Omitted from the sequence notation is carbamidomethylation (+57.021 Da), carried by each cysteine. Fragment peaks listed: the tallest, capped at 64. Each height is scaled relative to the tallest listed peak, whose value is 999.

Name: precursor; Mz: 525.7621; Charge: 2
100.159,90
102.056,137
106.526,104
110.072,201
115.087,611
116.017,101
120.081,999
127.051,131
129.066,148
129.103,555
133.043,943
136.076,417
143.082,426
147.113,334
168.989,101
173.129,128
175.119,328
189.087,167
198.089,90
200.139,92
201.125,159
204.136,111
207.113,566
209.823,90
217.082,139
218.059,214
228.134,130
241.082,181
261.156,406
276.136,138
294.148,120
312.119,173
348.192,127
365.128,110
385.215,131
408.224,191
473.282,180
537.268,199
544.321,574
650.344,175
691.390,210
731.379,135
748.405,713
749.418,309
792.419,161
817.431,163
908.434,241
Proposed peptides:
1. AACGFAANLR: high
Theoretical neutral mass: 1049.5076 Da; Intensity explained: 46%; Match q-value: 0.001; From protein: ABC transporter ATP-binding protein/permease (TPE_1435, S5ZUQ6); Measured neutral mass: 1049.510 Da; Stretches of unproven order: A7-L9
What each peak is:
mz,ion
115.087,a2
120.081,imm. F
133.043,imm. C(cam)
143.082,b2
175.119,y1
276.136,internal-GFA
365.128,internal-CGF
473.282,y4
544.321,y5
691.390,y6
731.379,y7-NH3
748.405,y7
908.434,y8

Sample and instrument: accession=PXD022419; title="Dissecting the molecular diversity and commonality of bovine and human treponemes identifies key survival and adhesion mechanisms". Protein digestion was performed with trypsin. The instrument was Q Exactive.